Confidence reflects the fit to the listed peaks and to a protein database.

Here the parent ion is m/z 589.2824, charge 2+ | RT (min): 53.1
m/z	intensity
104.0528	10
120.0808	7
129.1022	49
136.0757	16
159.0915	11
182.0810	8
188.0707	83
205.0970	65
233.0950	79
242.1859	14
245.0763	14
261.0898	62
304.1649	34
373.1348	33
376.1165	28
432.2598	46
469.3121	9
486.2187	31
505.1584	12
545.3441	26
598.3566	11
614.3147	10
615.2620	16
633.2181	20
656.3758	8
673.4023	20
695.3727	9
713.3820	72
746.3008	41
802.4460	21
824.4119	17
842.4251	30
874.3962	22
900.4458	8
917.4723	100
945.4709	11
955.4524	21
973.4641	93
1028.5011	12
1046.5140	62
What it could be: {"MEDEQLKVW": 0.99}
Mods: none
Elemental formula: C52H80N12O17S
Calculated mass: 1176.5485 Da
Bond coverage: 8 of 8
Source protein: Copper chaperone for superoxide dismutase (CCS, O14618)
Organism: Homo sapiens
Observed mass: 1176.550 Da
Identified fragments:
104.0528	10	immonium M
120.0808	7	n/a
129.1022	49	n/a
136.0757	16	n/a
159.0915	11	immonium W
182.0810	8	n/a
188.0707	83	n/a
205.0970	65	y(1)
233.0950	79	a(2)
242.1859	14	int LK
245.0763	14	int ED
261.0898	62	b(2)
304.1649	34	y(2)
373.1348	33	int DEQ
376.1165	28	b(3)
432.2598	46	y(3)
469.3121	9	int QLKV
486.2187	31	int DEQL
505.1584	12	b(4)
545.3441	26	y(4)
598.3566	11	n/a
614.3147	10	n/a
615.2620	16	n/a
633.2181	20	b(5)
656.3758	8	y(5)-NH3
673.4023	20	y(5)
695.3727	9	n/a
713.3820	72	n/a
746.3008	41	b(6)
802.4460	21	y(6)
824.4119	17	n/a
842.4251	30	n/a
874.3962	22	b(7)
900.4458	8	y(7)-NH3
917.4723	100	y(7)
945.4709	11	a(8)
955.4524	21	b(8)-H2O
973.4641	93	b(8)
1028.5011	12	y(8)-H2O
1046.5140	62	y(8)

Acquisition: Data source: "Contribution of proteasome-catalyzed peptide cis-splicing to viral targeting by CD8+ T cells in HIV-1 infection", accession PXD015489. The sample derives from Homo sapiens. Recorded for this sample: strain: C8166; material: T cell line cells; treatment: uninfected; extract: HLA class I-bound peptides (W6/32 immunoprecipitation). Proteolytic digestion was not part of the sample preparation. Acquired on Orbitrap Fusion Lumos.